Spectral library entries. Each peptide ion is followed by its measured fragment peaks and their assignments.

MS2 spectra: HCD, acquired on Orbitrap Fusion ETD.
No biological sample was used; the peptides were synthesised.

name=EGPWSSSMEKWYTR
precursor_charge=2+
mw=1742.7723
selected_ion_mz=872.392
129.102|3% 147.448|2% 147.461|5% 147.473|2% 175.119|12% [y1]
178.203|2% 178.223|7% 187.071|2% [b2] 213.159|3% 217.133|7%
245.128|12% 256.144|13% [PW-CO internal] 266.113|5% [b3-H2O] 276.166|8% [y2] 284.142|11% [PW internal]
311.173|2% 341.158|2% [GPW internal] 359.172|20% 371.172|2% [PWS internal] 424.198|23%
424.257|2% 439.231|16% [y3] 442.209|11% 452.193|9% [b4-H2O] 512.258|2%
521.214|3% 538.267|2% 539.227|8% [b5-H2O] 555.292|2% 557.230|4% [b5]
594.281|2% [y9²⁺] 625.311|19% [y4] 637.793|12% [y10²⁺] 660.255|2% 730.842|2% [y11²⁺]
753.406|17% [y5] 770.358|2% [y12-H2O²⁺] 779.361|57% [y12²⁺] 798.861|2% [y13-H2O²⁺] 807.874|32% [y13²⁺]
808.415|33% 839.891|5% 840.407|3% 845.387|2% 854.374|12%
862.900|5% 863.389|100% [parent-H2O²⁺] 864.414|3% 882.449|12% [y6] 991.384|2% [b9]
1013.491|14% [y7] 1018.376|2% 1075.382|17% 1100.519|27% [y8] 1119.491|3% [b10]
1187.551|42% [y9] 1188.530|21% 1189.470|7% 1274.581|48% [y10] 1287.542|6% [b11-H2O]
1384.590|14% 1460.660|7% [y11] 1498.624|2% 1499.627|3%
END
Est. probability: 99%

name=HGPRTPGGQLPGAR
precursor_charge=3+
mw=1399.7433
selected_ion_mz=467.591
110.071|44% [immonium H] 129.102|9% 130.086|2% 136.076|4% 147.113|3%
155.081|2% [GP internal] 157.134|3% 158.093|2% [y1-NH3] 167.093|5% [a2] 175.119|9% [y1]
195.088|20% [b2] 200.619|10% [y4²⁺] 215.139|3% 224.625|3% [b4²⁺] 226.119|2% [PGA internal]
235.144|2% 257.161|2% [y5²⁺] 268.167|3% [LPG internal] 275.148|3% [b5²⁺] 303.177|5% [y3]
352.187|2% [b7²⁺] 380.695|3% [b8²⁺] 383.204|6% [y4-NH3] 389.210|6% 400.230|54% [y4]
405.690|3% 430.728|11% 435.723|2% [b9-H2O²⁺] 436.210|3% [b9-NH3²⁺] 437.690|6%
444.725|33% [b9²⁺] 446.240|2% 452.911|4% 461.586|8% [parent-H2O³⁺] 461.914|11% [parent-NH3³⁺]
487.269|5% 501.267|10% [b10²⁺] 506.269|3% 513.317|9% [y5] 532.260|2% [b5-NH3]
578.301|2% [b12²⁺] 595.327|4% [y12-NH3²⁺] 595.819|2% [y12-NH3²⁺ M+1] 603.839|52% [y12²⁺] 609.807|5%
610.333|4% 618.353|2% 623.341|4% [y13-H2O²⁺] 623.839|6% [y13-NH3²⁺] 632.349|100% [y13²⁺]
641.369|2% [y6] 672.333|3% 751.382|2% 755.420|3% [y8] 760.390|4% [b8]
810.371|3% 852.466|5% [y9] 864.478|3% 871.417|2% [b9-NH3] 874.377|4%
888.445|14% [b9] 953.510|2% [y10] 973.539|3% [a10] 1001.524|2% [b10]
END
Est. probability: 99%

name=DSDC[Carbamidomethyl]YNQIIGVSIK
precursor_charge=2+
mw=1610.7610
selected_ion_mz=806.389
110.071|9% 129.102|25% [y1-H2O] 130.086|12% [y1-NH3] 133.042|8% [immonium C(cam)] 136.075|12% [immonium Y]
147.113|32% [y1] 159.092|19% 175.118|9% 178.211|14% 203.065|9% [b2]
258.124|9% 260.198|14% [y2] 262.118|10% 273.133|8% 276.063|11% [DC[Carbamidomethyl] internal]
300.083|17% [b3-H2O] 301.129|17% 316.128|16% 318.092|12% [b3] 327.145|18%
335.121|16% 345.153|8% 347.228|100% [y3] 387.114|9% 387.166|27%
420.154|22% 446.295|9% [y4] 456.187|22% 457.221|9% 474.198|36%
478.123|15% [b4] 503.319|88% [y5] 517.242|11% 527.225|31% 545.237|35%
616.403|54% [y6] 703.325|9% 713.306|11% 729.489|28% [y7] 731.315|19%
733.386|8% 778.914|14% 783.915|16% 784.436|15% 784.923|56%
788.401|10% 796.928|17% 797.900|13% 826.436|16% 827.442|21%
840.518|8% [y8-NH3] 857.550|16% [y8] 866.267|11% [b7-NH3] 883.285|14% [b7] 954.559|12% [y9-NH3]
971.590|49% [y9] 979.349|9% [b8-NH3] 996.367|11% [b8] 1041.577|11% 1134.657|24% [y10]
1135.675|13% [y10 M+1] 1154.667|11% 1192.531|16% 1310.750|18%
END
Est. probability: 99%